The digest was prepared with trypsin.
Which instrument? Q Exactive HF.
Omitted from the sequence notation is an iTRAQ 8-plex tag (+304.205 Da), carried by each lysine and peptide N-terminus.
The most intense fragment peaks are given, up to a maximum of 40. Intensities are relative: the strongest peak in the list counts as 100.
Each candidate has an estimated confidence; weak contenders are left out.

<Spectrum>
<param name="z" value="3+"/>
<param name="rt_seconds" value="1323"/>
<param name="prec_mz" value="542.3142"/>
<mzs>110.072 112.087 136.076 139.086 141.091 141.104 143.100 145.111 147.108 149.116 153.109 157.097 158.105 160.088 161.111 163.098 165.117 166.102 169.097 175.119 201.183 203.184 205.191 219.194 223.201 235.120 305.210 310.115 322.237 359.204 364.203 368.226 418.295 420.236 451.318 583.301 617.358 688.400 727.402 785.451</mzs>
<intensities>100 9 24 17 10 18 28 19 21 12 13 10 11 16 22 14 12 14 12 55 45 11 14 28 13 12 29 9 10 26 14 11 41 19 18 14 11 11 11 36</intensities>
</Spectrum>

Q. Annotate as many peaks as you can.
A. 175.119 y1, 617.358 y5, 688.400 y6, 785.451 y7, 418.295 b1, 727.402 b4, 364.203 b4++, 310.115 HGD internal, 110.072 immonium H, 112.087 immonium R-NH3, 305.210 intact tag

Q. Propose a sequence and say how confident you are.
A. LHGDIPAIEVTR
Conf.: 99%

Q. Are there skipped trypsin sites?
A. Missed sites: 0.

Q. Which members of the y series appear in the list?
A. y1, y5, y6 and y7.